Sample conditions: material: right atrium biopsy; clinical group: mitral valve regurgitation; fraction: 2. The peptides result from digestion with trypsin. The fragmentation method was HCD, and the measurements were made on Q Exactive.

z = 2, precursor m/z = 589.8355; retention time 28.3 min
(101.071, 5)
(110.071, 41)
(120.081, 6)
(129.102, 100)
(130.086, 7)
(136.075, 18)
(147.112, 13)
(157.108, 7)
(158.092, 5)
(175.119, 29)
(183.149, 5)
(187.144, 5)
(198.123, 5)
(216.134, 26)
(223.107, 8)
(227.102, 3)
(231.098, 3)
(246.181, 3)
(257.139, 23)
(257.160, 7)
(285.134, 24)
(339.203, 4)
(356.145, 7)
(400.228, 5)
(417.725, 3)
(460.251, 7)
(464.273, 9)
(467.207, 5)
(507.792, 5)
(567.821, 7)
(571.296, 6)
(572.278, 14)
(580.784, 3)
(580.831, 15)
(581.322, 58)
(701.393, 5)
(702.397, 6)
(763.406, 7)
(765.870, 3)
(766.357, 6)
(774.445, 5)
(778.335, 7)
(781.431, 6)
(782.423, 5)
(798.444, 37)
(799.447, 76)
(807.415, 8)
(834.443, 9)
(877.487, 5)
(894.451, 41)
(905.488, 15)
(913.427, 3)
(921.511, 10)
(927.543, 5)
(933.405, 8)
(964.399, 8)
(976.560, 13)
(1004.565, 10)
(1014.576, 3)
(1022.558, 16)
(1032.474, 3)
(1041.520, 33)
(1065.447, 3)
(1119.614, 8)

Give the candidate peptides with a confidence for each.
RTFASSLAAVR 99%

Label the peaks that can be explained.
175.119 y(1), 774.445 y(8), 921.511 y(9), 1022.558 y(10), 763.406 b(7), 834.443 b(8), 417.725 b(8)++, 905.488 b(9), 157.108 y(1)-H2O, 158.092 y(1)-NH3, 257.160 y(2)-NH3, 877.487 a(9), 580.831 precursor-H2O++, 581.322 precursor-NH3++, 120.081 F immonium

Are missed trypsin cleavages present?
Missed cleavages: 1; C-terminal to R1.

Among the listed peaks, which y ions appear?
y1, y8, y9 and y10.

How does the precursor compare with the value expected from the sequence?
The error is -0.3 ppm, given a calculated m/z of 589.8357.